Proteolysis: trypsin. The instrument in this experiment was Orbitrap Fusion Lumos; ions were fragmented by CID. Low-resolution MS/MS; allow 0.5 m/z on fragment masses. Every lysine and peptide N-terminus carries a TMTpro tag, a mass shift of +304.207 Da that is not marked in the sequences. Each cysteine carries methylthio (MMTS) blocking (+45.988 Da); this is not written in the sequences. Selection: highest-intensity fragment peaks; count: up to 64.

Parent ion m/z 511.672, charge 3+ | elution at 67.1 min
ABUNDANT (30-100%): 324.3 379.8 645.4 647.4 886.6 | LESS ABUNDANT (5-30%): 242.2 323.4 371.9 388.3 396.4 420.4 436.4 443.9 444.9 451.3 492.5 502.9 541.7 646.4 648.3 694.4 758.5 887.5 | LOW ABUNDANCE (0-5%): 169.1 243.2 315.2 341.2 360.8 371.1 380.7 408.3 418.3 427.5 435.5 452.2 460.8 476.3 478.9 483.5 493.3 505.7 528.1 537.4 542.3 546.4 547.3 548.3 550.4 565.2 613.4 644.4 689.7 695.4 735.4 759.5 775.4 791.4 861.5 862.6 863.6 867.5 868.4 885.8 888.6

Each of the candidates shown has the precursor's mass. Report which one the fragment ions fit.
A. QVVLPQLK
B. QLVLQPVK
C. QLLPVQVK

B, sequence QLVLQPVK.

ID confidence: very high, 99%
Fragment matches: b3++ at 323.4 | y3++ at 324.3 | b4++ at 379.8 | y4++ at 388.3 | b5++ at 443.9 | y1+ at 451.3 | y1+ iso1 at 452.2 | b6-H2O++ at 483.5 | b6++ at 492.5 | b2+ at 546.4 | y2+ at 550.4 | b3+ at 645.4 | b3+ iso1 at 646.4 | y3+ at 647.4 | y3+ iso1 at 648.3 | b4+ at 758.5 | b4+ iso1 at 759.5 | y4+ at 775.4 | b5+ at 886.6 | b5+ iso1 at 887.5